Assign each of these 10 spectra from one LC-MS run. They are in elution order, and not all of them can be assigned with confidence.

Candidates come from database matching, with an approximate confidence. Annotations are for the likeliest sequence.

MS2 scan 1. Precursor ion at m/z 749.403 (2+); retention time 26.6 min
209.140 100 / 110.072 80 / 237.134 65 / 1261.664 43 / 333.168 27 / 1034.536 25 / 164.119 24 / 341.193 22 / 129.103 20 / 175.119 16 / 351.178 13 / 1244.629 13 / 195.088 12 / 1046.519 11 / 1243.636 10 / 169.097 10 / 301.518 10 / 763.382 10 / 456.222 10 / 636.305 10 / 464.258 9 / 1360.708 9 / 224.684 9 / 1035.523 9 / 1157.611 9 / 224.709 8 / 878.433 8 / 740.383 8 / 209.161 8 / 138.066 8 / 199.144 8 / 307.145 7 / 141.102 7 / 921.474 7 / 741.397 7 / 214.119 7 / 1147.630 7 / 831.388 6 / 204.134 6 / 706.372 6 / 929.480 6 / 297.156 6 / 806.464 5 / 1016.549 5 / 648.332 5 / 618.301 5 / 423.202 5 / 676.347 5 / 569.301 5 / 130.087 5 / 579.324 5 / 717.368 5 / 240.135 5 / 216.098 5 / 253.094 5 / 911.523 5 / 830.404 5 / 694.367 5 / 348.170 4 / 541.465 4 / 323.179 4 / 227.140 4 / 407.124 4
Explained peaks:
  110.07 Imm-H
  129.10 y1-H2O
  130.09 y1-NH3
  195.09 int. GH
  204.13 y2
  209.14 a2
  214.12 int. VN
  237.13 b2
  253.09 int. DH
  323.18 a3
  333.17 b3-H2O
  341.19 y3
  351.18 b3
  456.22 y4
  464.26 b4
  569.30 y5
  676.35 b13 2+
  706.37 y6
  740.38 p-H2O 2+
  763.38 y7
  929.48 b9
  1034.54 y10
  1147.63 y11
  1157.61 b11
  1243.64 y12-H2O
  1244.63 y12-NH3
  1261.66 y12
  1360.71 y13
Best candidate: HVNIGTIGHIDHGK
Confidence: 99%
Next best: none in contention
Neutral mass: 1496.791 Da; Cleavage: one end was not made by the enzyme

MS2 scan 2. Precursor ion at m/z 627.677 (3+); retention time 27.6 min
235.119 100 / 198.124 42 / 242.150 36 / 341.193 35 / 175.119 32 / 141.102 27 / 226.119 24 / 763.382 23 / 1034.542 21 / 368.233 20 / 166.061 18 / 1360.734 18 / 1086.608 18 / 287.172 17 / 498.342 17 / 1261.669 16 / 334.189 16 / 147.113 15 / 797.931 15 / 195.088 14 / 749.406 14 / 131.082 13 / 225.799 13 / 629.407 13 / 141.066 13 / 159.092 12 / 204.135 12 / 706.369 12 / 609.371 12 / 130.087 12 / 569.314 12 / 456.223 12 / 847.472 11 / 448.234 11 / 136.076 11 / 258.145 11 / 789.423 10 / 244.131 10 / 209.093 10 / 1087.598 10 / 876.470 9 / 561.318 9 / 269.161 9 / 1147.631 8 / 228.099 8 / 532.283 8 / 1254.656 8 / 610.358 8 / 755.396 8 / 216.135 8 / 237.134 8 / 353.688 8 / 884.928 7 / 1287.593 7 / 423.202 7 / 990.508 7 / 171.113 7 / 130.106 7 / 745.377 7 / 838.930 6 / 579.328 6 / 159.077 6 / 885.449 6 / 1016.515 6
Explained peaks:
  130.09 y1-NH3
  131.08 a1
  147.11 y1
  159.08 b1
  204.14 y2
  269.16 b2-H2O
  287.17 b2
  334.19 int. PHV
  341.19 y3
  353.69 y6 2+
  423.20 int. GHID
  448.23 int. PHVN
  456.22 y4
  561.32 int. PHVNI
  569.31 y5
  579.33 b11-H2O 2+
  706.37 y6
  745.38 y7-H2O
  749.41 y14 2+
  763.38 y7
  789.42 y15-NH3 2+
  797.93 y15 2+
  847.47 b7
  876.47 y8
  1016.52 y10-H2O
  1034.54 y10
  1147.63 y11
  1261.67 y12
  1360.73 y13
Best candidate: [Carbamidomethyl]-TKPHVNIGTIGHIDHGK
Confidence: 75%
Next best: TK[Carbamidomethyl]PHVNIGTIGHIDHGK (prob. 5%)
Neutral mass: 1880.009 Da

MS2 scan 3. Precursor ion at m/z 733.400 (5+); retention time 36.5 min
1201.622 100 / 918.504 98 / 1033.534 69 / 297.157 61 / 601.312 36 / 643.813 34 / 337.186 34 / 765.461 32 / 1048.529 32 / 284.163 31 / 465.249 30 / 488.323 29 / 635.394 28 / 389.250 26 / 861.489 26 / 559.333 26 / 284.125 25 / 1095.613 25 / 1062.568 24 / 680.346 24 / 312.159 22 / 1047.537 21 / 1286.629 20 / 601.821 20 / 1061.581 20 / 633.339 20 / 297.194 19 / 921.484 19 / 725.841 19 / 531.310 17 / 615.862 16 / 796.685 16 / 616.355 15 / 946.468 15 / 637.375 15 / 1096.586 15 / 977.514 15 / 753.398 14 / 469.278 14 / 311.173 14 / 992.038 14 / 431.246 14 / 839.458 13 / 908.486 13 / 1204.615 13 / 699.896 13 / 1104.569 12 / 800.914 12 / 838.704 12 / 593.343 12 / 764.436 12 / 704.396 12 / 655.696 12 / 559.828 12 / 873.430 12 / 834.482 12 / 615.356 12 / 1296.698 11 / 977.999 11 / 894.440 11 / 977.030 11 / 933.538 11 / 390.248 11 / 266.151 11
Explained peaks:
  266.15 int. PAP
  284.13 int. PAD
  297.16 int. PAQ
  297.19 int. PAK
  311.17 b4
  337.19 int. APAP
  389.25 y3
  431.25 y7 2+
  465.25 int. PAPAQ
  469.28 int. PAATK
  488.32 y4
  593.34 int. PAQPAK
  601.31 y11 2+
  635.39 y5
  764.44 y6
  861.49 y7
  918.50 y8
  977.51 y19 2+
  1033.53 y9
  1061.58 y32 3+
  1104.57 y10
  1201.62 y11
Best candidate: AAPAPAPAQPAKPAATKPAPAAKADAQPADGPEFVTLR isolated at M+2
Confidence: 90%
Next best: none in contention
Neutral mass: 3661.964 Da (M+2 peak)

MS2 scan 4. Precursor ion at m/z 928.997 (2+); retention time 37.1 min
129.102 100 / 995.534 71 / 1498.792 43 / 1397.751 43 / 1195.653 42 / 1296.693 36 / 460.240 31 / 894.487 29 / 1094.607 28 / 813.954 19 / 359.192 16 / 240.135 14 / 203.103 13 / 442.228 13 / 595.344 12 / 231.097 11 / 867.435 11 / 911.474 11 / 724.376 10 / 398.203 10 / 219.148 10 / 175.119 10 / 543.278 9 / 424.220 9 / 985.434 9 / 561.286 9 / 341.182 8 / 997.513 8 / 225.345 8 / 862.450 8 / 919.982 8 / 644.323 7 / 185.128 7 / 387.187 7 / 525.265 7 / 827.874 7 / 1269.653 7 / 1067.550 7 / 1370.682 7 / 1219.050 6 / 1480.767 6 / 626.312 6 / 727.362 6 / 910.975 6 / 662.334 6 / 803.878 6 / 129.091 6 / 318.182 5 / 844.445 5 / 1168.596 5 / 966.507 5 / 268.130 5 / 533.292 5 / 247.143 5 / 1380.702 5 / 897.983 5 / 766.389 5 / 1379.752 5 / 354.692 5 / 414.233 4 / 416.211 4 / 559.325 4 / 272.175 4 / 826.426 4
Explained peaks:
  129.10 y1-H2O
  203.10 a2
  231.10 b2
  341.18 b3-H2O
  359.19 b3
  442.23 b4-H2O
  460.24 b4
  533.29 a5
  543.28 b5-H2O
  561.29 b5
  595.34 y4
  644.32 b6-H2O
  662.33 b6
  724.38 y5
  813.95 y14 2+
  844.45 b8-H2O
  862.45 b8
  894.49 y7
  919.98 p-H2O 2+
  995.53 y8
  1094.61 y9
  1195.65 y10
  1296.69 y11
  1397.75 y12
  1498.79 y13
Best candidate: TEKTTTTVTGIEMFR[Methyl]K
Confidence: 80%
Next best: TEKTTTTVTGIE[Methyl]MFRK (prob. 5%)
Neutral mass: 1855.979 Da

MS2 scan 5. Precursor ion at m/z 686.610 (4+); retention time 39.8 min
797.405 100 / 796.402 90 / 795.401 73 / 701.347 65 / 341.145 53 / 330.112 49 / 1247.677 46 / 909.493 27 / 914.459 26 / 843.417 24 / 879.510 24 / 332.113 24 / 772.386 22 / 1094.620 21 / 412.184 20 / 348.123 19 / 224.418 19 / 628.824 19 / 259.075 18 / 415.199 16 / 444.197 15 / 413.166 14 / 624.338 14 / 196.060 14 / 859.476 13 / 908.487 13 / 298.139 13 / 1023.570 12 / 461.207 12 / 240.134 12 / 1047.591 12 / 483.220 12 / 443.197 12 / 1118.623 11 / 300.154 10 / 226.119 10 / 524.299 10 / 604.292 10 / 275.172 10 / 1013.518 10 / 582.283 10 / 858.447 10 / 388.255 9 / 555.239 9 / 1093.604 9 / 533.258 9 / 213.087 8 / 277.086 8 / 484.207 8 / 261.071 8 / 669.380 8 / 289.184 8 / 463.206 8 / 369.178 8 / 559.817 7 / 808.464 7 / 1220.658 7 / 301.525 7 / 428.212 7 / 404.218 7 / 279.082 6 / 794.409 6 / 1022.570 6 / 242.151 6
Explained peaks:
  226.12 int. PGA
  240.13 int. APA
  242.15 int. AAV
  289.18 y3
  298.14 int. PEA
  341.15 int. PGAD
  369.18 int. EAPA
  404.22 y4
  412.18 int. PGADA
  413.17 int. PAED
  483.22 int. PGADAA
  524.30 b11 2+
  533.26 y5
  555.24 int. PAEDAA
  559.82 b12 2+
  604.29 y6
  624.34 b13 2+
  701.35 y7
  772.39 y8
  794.41 b17 2+
  808.46 b8
  843.42 y9
  879.51 b9
  914.46 y10
  1013.52 y11
  1047.59 b11
  1118.62 b12
  1247.68 b13
Best candidate: LGVGVRPEAPAAEPGADAAVAAAPAEDAAK isolated at M+1
Confidence: 99%
Next best: none in contention
Neutral mass: 2742.411 Da (M+1 peak)

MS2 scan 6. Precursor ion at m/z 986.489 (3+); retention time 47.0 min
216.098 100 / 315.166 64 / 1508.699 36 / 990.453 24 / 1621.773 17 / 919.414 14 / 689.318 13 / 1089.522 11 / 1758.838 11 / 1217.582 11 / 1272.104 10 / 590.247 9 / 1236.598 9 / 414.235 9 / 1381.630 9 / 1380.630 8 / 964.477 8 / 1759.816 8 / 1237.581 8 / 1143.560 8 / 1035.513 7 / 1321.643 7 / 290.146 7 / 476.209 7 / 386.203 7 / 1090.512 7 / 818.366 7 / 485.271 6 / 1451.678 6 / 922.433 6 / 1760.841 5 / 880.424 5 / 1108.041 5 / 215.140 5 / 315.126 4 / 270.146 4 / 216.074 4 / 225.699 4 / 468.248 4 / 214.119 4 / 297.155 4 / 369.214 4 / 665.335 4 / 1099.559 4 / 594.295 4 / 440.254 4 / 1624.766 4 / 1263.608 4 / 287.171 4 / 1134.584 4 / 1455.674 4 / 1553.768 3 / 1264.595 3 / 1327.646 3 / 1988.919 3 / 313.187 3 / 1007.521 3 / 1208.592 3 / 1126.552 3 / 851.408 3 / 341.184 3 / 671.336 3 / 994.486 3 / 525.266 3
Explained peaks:
  214.12 int. NV
  215.14 int. IT
  216.10 b2
  287.17 a3
  290.15 y2
  297.16 b3-H2O
  313.19 int. NVV
  315.17 b3
  414.24 b4
  468.25 b5-NH3
  476.21 y4
  485.27 b5
  525.27 b6-NH3
  590.25 y5
  671.34 b7
  689.32 y6
  818.37 y7
  919.41 y8
  990.45 y9
  994.49 y18 2+
  1089.52 y10
  1108.04 y21 2+
  1143.56 y22 2+
  1217.58 y11
  1236.60 y24 2+
  1263.61 y25-NH3 2+
  1272.10 y25 2+
  1321.64 y26 2+
  1380.63 y12
  1381.63 y12 isotope
  1451.68 y13
  1508.70 y14
  1621.77 y15
  1758.84 y16
Best candidate: TNVVAGEAGGITQHIGAYQVATEVNGEDR isolated at M+1
Confidence: 99%
Next best: none in contention
Neutral mass: 2956.445 Da (M+1 peak)

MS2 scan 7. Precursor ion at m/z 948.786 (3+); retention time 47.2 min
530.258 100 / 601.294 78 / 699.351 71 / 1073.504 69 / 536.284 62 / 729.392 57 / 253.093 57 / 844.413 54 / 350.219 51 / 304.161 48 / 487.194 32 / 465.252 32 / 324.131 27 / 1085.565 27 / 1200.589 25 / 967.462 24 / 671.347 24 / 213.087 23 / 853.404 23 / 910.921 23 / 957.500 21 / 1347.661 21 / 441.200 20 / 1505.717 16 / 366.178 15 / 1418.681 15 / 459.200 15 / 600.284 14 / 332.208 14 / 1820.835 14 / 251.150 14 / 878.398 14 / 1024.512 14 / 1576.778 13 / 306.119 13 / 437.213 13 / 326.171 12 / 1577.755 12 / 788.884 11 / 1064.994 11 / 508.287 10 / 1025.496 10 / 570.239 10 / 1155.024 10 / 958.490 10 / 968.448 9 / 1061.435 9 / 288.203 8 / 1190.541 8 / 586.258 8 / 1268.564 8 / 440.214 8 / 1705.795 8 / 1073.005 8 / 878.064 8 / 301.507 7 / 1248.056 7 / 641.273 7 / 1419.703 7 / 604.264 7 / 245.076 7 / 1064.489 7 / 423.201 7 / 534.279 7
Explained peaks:
  213.09 int. PD
  245.08 int. N[Deamidated]E
  251.15 int. LH
  253.09 int. HD
  304.16 y2
  324.13 int. HDA
  326.17 int. PDL
  332.21 b3-H2O
  350.22 b3
  366.18 int. LHD
  437.21 int. LHDA
  441.20 int. PDLN[Deamidated]
  465.25 b4
  487.19 int. HDAY
  508.29 a5
  530.26 y4
  534.28 y9-H2O 2+
  536.28 b5
  570.24 int. PDLN[Deamidated]E
  601.29 y5
  699.35 b6
  729.39 y6
  788.88 y14 2+
  844.41 y7
  853.40 y15 2+
  878.06 y23 3+
  878.40 y23 3+ isotope
  910.92 y16 2+
  957.50 y8
  967.46 y17 2+
  1024.51 b9
  1064.49 y19-H2O 2+
  1064.99 y19-NH3 2+
  1073.50 y19 2+
  1085.57 y9
  1155.02 y20 2+
  1190.54 y21 2+
  1200.59 y10
  1248.06 y22 2+
  1268.56 b11
  1347.66 y11
  1418.68 y12
  1505.72 y13
  1576.78 y14
  1705.80 y15
  1820.84 y16
Best candidate: VLHDAYPDLN[Deamidated]EASAFDQIDKAPEER
Confidence: 99%
Next best: none in contention
Neutral mass: 2843.336 Da

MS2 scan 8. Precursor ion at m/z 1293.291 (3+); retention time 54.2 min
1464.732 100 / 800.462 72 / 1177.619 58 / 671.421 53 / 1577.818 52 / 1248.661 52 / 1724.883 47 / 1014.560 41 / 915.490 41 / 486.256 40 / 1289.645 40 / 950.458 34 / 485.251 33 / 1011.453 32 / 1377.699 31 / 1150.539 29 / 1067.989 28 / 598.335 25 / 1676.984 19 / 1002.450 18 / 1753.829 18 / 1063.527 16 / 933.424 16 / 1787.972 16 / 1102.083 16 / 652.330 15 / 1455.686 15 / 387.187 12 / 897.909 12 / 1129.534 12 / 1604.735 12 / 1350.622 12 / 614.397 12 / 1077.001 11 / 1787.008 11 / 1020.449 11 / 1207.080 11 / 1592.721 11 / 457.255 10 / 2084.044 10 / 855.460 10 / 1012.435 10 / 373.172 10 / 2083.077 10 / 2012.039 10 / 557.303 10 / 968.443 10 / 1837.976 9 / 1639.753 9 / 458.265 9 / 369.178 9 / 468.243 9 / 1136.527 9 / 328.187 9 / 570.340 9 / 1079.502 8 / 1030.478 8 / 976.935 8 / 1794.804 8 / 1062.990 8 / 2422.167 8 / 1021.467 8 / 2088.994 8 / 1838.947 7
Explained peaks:
  328.19 b3
  387.19 int. LDSA
  458.27 a5
  468.24 b5-H2O
  486.26 b5
  614.40 y5
  671.42 y6
  800.46 y7
  855.46 b9
  897.91 b17 2+
  915.49 y8
  933.42 b18 2+
  976.94 b19 2+
  1011.45 b20-H2O 2+
  1014.56 y9
  1020.45 b20 2+
  1067.99 b21-H2O 2+
  1077.00 b21 2+
  1150.54 b22 2+
  1207.08 b23 2+
  1248.66 y11
  1350.62 b26 2+
  1377.70 y12
  1455.69 b14
  1464.73 y13
  1577.82 y14
  1639.75 y30 2+
  1724.88 y15
  1794.80 b17
  1837.98 y16
  2012.04 y18
  2083.08 y19
  2422.17 y22
Best candidate: VLDSAIANAAHNYDHSDASSLFISEAYVDEGPTLKR isolated at M+1
Confidence: 90%
Next best: none in contention
Neutral mass: 3876.851 Da (M+1 peak)

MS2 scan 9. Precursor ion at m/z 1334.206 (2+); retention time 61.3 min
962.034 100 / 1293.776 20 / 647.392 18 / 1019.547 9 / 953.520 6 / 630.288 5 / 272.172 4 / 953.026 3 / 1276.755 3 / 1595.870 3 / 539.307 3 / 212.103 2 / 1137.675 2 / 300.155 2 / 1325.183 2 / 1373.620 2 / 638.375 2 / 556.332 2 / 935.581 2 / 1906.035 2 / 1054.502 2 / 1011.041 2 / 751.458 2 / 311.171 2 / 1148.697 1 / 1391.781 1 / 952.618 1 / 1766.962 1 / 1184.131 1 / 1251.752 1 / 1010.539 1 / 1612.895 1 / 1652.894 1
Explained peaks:
  212.10 int. PN
  272.17 y2
  300.16 b3
  311.17 int. PNV
  539.31 y5-NH3
  556.33 y5
  630.29 int. PNVGFD
  638.38 y6-NH3
  647.39 y13 2+
  751.46 y7-NH3
  935.58 y9-NH3
  953.03 y19-H2O 2+
  953.52 y19-NH3 2+
  962.03 y19 2+
  1010.54 y20-H2O 2+
  1011.04 y20-NH3 2+
  1019.55 y20 2+
  1054.50 b10
  1148.70 y11-NH3
  1184.13 y23 2+
  1276.76 y13-NH3
  1293.78 y13
  1325.18 p-NH3 2+
  1373.62 b13
  1391.78 y14-NH3
  1595.87 y16-NH3
  1612.90 y16
  1906.04 y19-NH3
Best candidate: GIEITDDPNVGFDGANVALLVGARPR isolated at M+1
Confidence: 90%
Next best: none in contention
Neutral mass: 2666.397 Da (M+1 peak)

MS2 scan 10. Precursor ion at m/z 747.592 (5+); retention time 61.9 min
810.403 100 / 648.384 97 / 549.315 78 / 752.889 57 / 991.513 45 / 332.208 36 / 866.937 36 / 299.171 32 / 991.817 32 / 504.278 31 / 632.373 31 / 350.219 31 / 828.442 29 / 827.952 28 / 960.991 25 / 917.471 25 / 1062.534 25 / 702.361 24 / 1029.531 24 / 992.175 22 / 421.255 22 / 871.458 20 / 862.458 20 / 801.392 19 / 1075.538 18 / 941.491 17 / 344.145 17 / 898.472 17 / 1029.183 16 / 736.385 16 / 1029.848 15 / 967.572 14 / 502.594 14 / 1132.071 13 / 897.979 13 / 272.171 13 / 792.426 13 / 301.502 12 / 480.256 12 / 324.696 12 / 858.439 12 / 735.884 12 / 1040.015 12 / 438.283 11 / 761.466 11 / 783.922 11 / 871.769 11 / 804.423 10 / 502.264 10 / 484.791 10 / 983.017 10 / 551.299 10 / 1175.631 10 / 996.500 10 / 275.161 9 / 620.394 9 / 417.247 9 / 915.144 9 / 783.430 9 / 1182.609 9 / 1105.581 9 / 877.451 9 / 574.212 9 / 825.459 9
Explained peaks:
  275.16 b5 2+
  299.17 int. VAQ
  324.70 b6 2+
  332.21 b3-H2O
  344.15 int. IDD
  350.22 b3
  417.25 y4
  421.26 b4
  502.26 y15 3+
  502.59 y15 3+ isotope
  504.28 y5
  549.32 b5
  632.37 y6
  648.38 b6
  702.36 y14 2+
  735.88 b14 2+
  736.39 b14 2+ isotope
  752.89 y15 2+
  761.47 b7
  783.43 b15-H2O 2+
  783.92 b15-NH3 2+
  792.43 b15 2+
  801.39 y16-H2O 2+
  804.42 y8
  810.40 y16 2+
  827.95 b16 2+
  858.44 y17-NH3 2+
  862.46 b17-H2O 2+
  866.94 y17 2+
  871.46 b17 2+
  897.98 b18-H2O 2+
  898.47 b18-NH3 2+
  915.14 b27 3+
  917.47 y18 2+
  941.49 b19-H2O 2+
  960.99 y19 2+
  991.51 b9
  996.50 y20 2+
  1029.18 y31 3+
  1040.02 y21 2+
  1075.54 y22 2+
  1132.07 y23 2+
  1175.63 b11
  1182.61 y24 2+
Best candidate: HIVAQVIDDIAGHTLASASTLDTSIRGGEGDKSAQAK isolated at M+1
Confidence: 99%
Next best: none in contention
Neutral mass: 3732.924 Da (M+1 peak)

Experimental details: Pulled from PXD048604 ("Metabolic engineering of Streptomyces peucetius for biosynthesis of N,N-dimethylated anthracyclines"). The sample originates from Streptomyces peucetius subsp. caesius. The proteins underwent trypsin digestion. The mass spectrometer used was Q Exactive HF, with HCD as the fragmentation method.